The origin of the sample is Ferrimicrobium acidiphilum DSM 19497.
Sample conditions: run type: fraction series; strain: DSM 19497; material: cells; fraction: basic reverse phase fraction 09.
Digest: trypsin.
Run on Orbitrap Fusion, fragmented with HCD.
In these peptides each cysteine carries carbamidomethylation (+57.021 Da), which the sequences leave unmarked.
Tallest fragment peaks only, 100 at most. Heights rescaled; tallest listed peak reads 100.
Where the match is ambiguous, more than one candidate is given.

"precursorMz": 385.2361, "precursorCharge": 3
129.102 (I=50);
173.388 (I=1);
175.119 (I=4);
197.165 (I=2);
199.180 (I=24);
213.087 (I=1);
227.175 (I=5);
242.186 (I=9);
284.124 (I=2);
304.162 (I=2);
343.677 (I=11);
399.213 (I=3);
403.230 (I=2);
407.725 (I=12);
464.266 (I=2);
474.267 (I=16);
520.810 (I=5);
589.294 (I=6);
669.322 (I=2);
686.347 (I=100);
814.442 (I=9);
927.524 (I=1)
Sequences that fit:
- IILKPDAVER (confident)
PTMs: none; Elemental formula: C52H92N14O15; Precursor error: -0.2 ppm; Backbone bonds with an ion: 9 of 9; Protein's organism: Ferrimicrobium acidiphilum; Measured neutral mass: 1152.686 Da; Termini: one end was not made by the enzyme; Order not fixed by the main ion series: none
Fragment assignments: 686.35 is y6, 199.18 is a2, 474.27 is y4, 407.73 is y7(2+), 343.68 is y6(2+), 814.44 is y7, 242.19 is int(LK), 589.29 is y5, 227.18 is b2, 520.81 is y9(2+), 175.12 is y1, 399.21 is y7-NH3(2+), 304.16 is y2, 464.27 is y8(2+), 669.32 is y6-NH3, 403.23 is y3, 284.12 is int(PDA), 927.52 is y8, 213.09 is int(PD)